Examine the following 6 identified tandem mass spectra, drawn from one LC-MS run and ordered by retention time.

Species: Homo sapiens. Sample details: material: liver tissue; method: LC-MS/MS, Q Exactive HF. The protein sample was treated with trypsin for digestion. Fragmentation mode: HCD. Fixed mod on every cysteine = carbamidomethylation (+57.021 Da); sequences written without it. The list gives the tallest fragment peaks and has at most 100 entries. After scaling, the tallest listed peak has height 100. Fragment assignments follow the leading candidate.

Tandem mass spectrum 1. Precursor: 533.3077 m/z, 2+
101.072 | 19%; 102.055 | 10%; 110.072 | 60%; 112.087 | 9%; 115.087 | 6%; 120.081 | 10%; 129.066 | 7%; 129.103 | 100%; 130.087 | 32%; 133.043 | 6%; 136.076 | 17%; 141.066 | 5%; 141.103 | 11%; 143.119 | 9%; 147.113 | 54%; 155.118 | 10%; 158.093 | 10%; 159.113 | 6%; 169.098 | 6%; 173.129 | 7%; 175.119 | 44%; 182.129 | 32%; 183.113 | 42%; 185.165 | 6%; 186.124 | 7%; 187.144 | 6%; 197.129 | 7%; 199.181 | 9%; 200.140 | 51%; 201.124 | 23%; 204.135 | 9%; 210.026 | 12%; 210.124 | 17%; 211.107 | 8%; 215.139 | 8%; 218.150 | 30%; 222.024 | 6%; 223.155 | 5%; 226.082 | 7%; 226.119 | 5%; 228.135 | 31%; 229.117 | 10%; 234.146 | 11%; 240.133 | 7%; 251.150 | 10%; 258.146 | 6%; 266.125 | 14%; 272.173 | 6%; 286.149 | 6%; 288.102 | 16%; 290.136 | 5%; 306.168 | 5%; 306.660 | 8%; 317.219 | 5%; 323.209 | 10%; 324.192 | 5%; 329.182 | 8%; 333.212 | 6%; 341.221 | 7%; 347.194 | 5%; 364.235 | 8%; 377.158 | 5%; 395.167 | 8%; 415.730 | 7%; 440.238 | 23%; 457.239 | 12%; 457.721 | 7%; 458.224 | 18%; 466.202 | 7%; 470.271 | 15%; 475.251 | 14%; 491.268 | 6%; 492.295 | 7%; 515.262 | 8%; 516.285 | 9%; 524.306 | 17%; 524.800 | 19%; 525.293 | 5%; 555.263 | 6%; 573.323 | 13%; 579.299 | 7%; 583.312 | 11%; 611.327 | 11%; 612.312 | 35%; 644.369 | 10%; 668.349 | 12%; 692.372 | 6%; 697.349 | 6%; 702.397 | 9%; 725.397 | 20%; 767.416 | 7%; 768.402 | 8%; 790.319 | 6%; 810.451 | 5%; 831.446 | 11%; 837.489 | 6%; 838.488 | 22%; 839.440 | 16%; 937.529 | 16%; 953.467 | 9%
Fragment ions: 147.113 y1 +K | 218.150 y2 +A | 347.194 y3 +Q[+0.9840] | 475.251 y4 +Q | 612.312 y5 +H | 306.660 y5++ | 725.397 y6 +L | 838.488 y7 +L | 228.135 b2 +QV | 341.221 b3 +L | 129.103 y1-H2O | 130.087 y1-NH3 | 201.124 y2-NH3 | 329.182 y3-H2O | 457.239 y4-H2O | 458.224 y4-NH3 | 210.124 b2-H2O | 211.107 b2-NH3 | 323.209 b3-H2O | 324.192 b3-NH3 | 702.397 b6-NH3 | 831.446 b7-NH3 | 415.730 b7-H2O++ | 101.072 a1 | 200.140 a2 | 524.306 prec-H2O++ | 524.800 prec-NH3++ | 223.155 internal LH-CO | 251.150 internal LH | 266.125 internal HQ | 364.235 internal LLH | 395.167 internal HQQ[+0.9840] | 466.202 internal HQQ[+0.9840]A | 492.295 internal LLHQ | 110.072 immonium H
Matches: {"QVLLHQQ[+0.9840]AK": 0.95}
Molecular formula: C47H80N14O14
Precursor error: +2.8 ppm
Explained intensity: 52%
Bonds covered: 7 of 8

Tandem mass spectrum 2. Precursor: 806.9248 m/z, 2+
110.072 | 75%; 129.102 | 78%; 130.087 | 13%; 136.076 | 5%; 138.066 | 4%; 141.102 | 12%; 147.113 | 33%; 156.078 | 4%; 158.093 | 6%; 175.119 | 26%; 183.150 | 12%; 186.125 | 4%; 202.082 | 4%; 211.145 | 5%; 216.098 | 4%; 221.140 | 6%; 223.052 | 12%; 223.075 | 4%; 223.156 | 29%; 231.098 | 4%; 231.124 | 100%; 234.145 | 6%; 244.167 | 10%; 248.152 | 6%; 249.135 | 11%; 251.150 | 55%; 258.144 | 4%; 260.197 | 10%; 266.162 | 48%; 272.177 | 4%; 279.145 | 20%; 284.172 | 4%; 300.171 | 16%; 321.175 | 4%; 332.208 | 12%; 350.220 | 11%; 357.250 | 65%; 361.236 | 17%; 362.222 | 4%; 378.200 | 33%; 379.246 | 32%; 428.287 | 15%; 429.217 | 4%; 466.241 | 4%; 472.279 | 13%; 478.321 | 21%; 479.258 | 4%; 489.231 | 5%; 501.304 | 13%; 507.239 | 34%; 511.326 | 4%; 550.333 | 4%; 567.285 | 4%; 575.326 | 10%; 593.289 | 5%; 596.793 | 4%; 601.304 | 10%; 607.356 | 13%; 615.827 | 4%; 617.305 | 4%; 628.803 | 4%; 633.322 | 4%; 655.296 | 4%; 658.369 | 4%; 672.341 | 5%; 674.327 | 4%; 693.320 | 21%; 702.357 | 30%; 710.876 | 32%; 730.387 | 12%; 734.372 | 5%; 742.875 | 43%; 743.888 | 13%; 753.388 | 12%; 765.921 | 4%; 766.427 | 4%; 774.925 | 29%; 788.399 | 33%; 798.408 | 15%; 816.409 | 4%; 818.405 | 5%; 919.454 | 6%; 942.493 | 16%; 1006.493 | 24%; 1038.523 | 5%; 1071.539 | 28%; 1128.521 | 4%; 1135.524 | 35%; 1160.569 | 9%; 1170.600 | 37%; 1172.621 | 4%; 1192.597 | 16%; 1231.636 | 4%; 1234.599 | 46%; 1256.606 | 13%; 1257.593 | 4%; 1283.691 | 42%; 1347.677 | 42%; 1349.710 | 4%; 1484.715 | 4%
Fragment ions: 147.113 y1 +K | 260.197 y2 +L | 357.250 y3 +P | 428.287 y4 +A | 575.326 y5 +M[+15.9949] | 818.405 y7 +NE | 919.454 y8 +T | 1006.493 y9 +S | 1135.524 y10 +E | 1234.599 y11 +V | 1347.677 y12 +L | 742.875 y13++ +H | 266.162 b2 +KH | 379.246 b3 +L | 478.321 b4 +V | 607.356 b5 +E | 1038.523 b9 | 593.289 b10++ +M[+15.9949] | 1256.606 b11 +A | 628.803 b11++ | 129.102 y1-H2O | 130.087 y1-NH3 | 511.326 y5-CH4SO | 942.493 y9-CH4SO | 1071.539 y10-CH4SO | 1170.600 y11-CH4SO | 1283.691 y12-CH4SO | 710.876 y13-CH4SO++ | 248.152 b2-H2O | 249.135 b2-NH3 | 361.236 b3-H2O | 362.222 b3-NH3 | 1192.597 b11-CH4SO | 774.925 prec-CH4SO++ | 798.408 prec-NH3++ | 350.220 internal HLV | 429.217 internal M[+15.9949]APL | 479.258 internal HLVE | 110.072 immonium H
Matches: {"KHLVESTNEM[+15.9949]APLK": 0.99}
Molecular formula: C69H117N19O23S
Precursor error: +3.7 ppm
Explained intensity: 57%
Bonds covered: 12 of 13

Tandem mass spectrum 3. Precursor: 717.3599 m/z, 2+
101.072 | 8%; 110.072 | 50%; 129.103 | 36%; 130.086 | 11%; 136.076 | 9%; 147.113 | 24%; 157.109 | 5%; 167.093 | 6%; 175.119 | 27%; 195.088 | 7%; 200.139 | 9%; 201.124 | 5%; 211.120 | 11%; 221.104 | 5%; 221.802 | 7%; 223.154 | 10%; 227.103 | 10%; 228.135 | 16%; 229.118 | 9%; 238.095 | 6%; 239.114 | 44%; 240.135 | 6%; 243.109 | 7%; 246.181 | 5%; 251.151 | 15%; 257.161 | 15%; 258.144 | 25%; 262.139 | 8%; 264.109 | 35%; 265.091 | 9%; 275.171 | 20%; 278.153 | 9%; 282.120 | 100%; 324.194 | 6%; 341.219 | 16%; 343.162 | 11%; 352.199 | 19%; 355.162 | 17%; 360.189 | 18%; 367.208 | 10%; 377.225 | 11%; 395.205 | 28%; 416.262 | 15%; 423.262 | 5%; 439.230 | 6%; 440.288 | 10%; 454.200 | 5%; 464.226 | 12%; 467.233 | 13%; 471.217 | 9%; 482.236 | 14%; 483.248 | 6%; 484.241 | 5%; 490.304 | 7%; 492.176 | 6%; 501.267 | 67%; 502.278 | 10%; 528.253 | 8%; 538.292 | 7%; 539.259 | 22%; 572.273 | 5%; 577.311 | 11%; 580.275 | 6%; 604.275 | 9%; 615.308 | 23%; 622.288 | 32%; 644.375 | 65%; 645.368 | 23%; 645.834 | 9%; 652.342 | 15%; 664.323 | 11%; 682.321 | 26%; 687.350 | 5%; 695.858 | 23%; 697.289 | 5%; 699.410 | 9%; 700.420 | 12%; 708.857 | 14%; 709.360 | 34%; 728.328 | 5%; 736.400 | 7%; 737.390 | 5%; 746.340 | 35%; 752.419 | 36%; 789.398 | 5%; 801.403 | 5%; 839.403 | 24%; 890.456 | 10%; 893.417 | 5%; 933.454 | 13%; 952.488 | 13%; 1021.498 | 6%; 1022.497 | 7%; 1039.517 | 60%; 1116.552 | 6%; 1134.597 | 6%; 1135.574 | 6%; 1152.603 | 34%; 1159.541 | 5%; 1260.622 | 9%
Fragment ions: 147.113 y1 +K | 275.171 y2 +Q | 501.267 y4 +PE | 615.308 y5 +N | 839.403 y7 +SH | 952.488 y8 +L | 1039.517 y9 +S | 1152.603 y10 +L | 282.120 b2 +[+43.0058]-TH | 395.205 b3 +L | 482.236 b4 +S | 933.454 b8 | 467.233 b8++ | 1159.541 b10 +PE | 580.275 b10++ | 129.103 y1-H2O | 130.086 y1-NH3 | 257.161 y2-H2O | 258.144 y2-NH3 | 484.241 y4-NH3 | 1021.498 y9-H2O | 1022.497 y9-NH3 | 1134.597 y10-H2O | 1135.574 y10-NH3 | 264.109 b2-H2O | 464.226 b4-H2O | 577.311 b5-H2O | 801.403 b7-H2O | 367.208 a3 | 201.124 internal LS | 223.154 internal HL-CO | 227.103 internal PE | 251.151 internal HL | 355.162 internal PEQ | 101.072 immonium Q | 110.072 immonium H
Matches: {"[+43.0058]-THLSLSHNPEQK": 0.99}
Molecular formula: C60H96N20O21
Precursor error: -0.4 ppm
Explained intensity: 48%
Bonds covered: 8 of 11

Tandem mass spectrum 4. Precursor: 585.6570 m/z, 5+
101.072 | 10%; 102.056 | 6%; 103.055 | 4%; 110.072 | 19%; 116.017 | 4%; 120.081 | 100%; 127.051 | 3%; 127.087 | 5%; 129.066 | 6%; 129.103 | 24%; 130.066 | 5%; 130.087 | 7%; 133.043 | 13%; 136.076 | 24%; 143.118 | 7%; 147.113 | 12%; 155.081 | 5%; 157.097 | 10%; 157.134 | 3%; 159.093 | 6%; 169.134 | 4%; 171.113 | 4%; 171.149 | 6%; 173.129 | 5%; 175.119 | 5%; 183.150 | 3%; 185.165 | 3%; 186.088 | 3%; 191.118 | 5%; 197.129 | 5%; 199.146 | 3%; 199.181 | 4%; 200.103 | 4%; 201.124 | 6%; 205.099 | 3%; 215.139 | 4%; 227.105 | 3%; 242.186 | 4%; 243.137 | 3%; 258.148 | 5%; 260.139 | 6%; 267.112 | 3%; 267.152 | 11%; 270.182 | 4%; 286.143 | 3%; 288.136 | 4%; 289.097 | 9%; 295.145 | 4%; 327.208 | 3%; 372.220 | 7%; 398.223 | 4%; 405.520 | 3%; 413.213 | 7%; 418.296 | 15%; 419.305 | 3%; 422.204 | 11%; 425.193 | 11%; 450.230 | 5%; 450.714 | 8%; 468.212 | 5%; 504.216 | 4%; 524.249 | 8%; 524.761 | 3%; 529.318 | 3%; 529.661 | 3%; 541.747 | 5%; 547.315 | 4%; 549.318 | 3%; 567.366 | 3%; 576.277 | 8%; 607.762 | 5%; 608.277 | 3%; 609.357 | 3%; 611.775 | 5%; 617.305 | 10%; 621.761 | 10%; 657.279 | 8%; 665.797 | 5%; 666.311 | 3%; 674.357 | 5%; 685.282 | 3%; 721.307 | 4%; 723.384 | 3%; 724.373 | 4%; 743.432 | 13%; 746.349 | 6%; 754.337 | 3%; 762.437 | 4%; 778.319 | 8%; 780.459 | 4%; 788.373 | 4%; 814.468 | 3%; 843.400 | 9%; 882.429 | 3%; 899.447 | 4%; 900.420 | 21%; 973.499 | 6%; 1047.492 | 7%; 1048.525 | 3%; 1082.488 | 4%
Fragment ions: 147.113 y1 +K | 413.213 y3 +HE | 617.305 y5 +GF | 746.349 y6 +E | 843.400 y7 +P | 422.204 y7++ | 900.420 y8 +G | 450.714 y8++ | 1047.492 y9 +F | 524.249 y9++ | 288.136 b2 +TW | 425.193 b3 +H | 468.212 b7++ | 1082.488 b8 +F | 541.747 b8++ | 621.761 b9++ +C | 657.279 b10++ +A | 721.307 b11++ +Q | 129.103 y1-H2O | 130.087 y1-NH3 | 258.148 y2-H2O | 130.066 y2-NH3++ | 260.139 a2 | 127.087 internal GP-CO | 129.066 internal GA | 155.081 internal GP | 200.103 internal AQ | 205.099 internal FG | 267.152 internal FF-CO | 289.097 internal QC | 295.145 internal FF | 101.072 immonium Q | 102.056 immonium E | 110.072 immonium H | 120.081 immonium F | 133.043 immonium C(cam) | 159.093 immonium W
Matches: {"TWHPEHFFCAQCGAFFGPEGFHEK with an M+1 precursor": 0.90}
Molecular formula: C136H175N35O35S2
Explained intensity: 57%
Bonds covered: 14 of 23

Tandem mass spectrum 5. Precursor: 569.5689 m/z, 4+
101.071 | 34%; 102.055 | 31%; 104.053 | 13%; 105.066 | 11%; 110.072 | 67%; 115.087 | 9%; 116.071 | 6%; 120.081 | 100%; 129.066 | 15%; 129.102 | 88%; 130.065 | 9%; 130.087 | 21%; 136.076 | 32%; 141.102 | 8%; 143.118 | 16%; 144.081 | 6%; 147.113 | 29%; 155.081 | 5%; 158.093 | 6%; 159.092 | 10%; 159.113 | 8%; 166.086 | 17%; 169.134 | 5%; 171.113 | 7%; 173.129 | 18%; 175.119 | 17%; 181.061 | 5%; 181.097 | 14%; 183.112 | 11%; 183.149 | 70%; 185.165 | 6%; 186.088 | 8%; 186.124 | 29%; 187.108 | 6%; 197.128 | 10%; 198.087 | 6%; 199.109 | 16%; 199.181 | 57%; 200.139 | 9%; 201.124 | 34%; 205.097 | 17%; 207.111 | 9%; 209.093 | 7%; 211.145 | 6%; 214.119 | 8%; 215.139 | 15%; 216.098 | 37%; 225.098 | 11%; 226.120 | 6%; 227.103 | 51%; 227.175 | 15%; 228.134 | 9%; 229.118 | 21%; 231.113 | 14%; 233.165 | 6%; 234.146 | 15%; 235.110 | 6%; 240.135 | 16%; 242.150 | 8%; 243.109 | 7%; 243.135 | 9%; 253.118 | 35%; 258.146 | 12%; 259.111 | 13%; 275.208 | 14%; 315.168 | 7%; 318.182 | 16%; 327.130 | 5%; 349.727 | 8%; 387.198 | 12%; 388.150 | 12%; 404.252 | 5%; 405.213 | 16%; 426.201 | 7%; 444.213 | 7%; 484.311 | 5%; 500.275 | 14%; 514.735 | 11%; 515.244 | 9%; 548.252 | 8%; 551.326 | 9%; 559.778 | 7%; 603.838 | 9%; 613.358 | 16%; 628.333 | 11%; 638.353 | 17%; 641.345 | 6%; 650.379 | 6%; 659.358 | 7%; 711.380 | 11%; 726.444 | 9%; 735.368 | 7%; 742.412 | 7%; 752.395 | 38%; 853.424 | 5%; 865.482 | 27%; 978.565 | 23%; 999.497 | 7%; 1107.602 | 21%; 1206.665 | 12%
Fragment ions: 147.113 y1 +K | 275.208 y2 +K | 404.252 y3 +E | 551.326 y4 +F | 638.353 y5 +S | 752.395 y6 +N | 865.482 y7 +L | 978.565 y8 +L | 1107.602 y9 +E | 1206.665 y10 +V | 603.838 y10++ | 711.380 y12++ +SQ | 227.175 b2 +LI | 484.311 b4 +KE | 613.358 b5 +E | 726.444 b6 +L | 129.102 y1-H2O | 130.087 y1-NH3 | 735.368 y6-NH3 | 659.358 y11-NH3++ | 169.134 b3-H2O++ | 234.146 b4-NH3++ | 199.181 a2 | 315.168 internal SQV | 405.213 internal FEK | 444.213 internal SQVE | 500.275 internal IKEE | 101.071 immonium Q | 102.055 immonium E | 120.081 immonium F
Matches: {"LIKEELQSQVELLNSFEKK": 0.99}
Molecular formula: C102H171N25O33
Precursor error: -0.3 ppm
Explained intensity: 41%
Bonds covered: 15 of 18

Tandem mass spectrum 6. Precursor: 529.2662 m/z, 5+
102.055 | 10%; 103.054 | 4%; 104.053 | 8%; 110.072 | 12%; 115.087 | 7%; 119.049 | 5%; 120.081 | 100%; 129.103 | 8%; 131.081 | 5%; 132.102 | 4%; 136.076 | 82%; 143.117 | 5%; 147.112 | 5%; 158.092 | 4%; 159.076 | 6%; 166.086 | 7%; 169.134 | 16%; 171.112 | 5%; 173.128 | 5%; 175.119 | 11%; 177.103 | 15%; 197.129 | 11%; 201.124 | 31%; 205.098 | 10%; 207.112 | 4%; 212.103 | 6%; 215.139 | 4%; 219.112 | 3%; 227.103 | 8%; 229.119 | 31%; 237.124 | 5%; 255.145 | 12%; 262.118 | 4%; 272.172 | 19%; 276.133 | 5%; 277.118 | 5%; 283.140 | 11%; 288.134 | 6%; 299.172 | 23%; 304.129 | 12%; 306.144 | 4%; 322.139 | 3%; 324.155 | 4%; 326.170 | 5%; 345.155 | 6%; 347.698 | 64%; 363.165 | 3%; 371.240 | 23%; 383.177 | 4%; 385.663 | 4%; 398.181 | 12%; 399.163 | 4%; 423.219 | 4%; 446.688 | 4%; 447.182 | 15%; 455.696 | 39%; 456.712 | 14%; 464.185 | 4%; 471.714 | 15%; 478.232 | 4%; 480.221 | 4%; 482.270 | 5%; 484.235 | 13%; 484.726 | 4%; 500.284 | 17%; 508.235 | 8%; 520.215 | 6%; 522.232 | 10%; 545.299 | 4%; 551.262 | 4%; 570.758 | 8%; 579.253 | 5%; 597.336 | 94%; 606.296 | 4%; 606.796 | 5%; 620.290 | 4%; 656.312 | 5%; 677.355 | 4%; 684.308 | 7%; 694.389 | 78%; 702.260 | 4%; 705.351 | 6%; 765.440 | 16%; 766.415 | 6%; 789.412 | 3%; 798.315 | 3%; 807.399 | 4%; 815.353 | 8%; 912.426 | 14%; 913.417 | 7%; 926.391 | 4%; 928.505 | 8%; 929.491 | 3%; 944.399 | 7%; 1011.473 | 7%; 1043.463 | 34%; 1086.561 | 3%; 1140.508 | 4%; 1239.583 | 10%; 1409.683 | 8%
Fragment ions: 175.119 y1 +R | 272.172 y2 +P | 371.240 y3 +V | 500.284 y4 +E | 597.336 y5 +P | 299.172 y5++ | 694.389 y6 +P | 347.698 y6++ | 928.505 y8 +YA | 1086.561 y10 +GT | 229.119 b2 +VE | 383.177 b7++ | 912.426 b8 +F | 456.712 b8++ | 1043.463 b9 +M | 522.232 b9++ | 1140.508 b10 +P | 570.758 b10++ | 1239.583 b11 +V | 620.290 b11++ | 1409.683 b13 +LG | 705.351 b13++ | 807.399 b15++ +FG | 158.092 y1-NH3 | 255.145 y2-NH3 | 482.270 y4-H2O | 677.355 y6-NH3 | 201.124 a2 | 131.081 internal GT-CO | 143.117 internal LG-CO | 159.076 internal GT | 169.134 internal PV-CO | 171.112 internal LG | 177.103 internal GF-CO | 197.129 internal PV | 205.098 internal GF | 227.103 internal PE | 262.118 internal GFG | 288.134 internal FGT-H2O | 304.129 internal GTY-H2O | 306.144 internal FGT | 322.139 internal GTY | 324.155 internal PPE | 326.170 internal PEV | 363.165 internal GFGT | 102.055 immonium E | 104.053 immonium M | 110.072 immonium H | 120.081 immonium F | 136.076 immonium Y
Matches: {"VELNDGHFMPVLGFGTYAPPEVPR": 0.99}
Molecular formula: C122H180N30O34S
Precursor error: -2.0 ppm
Explained intensity: 72%
Bonds covered: 16 of 23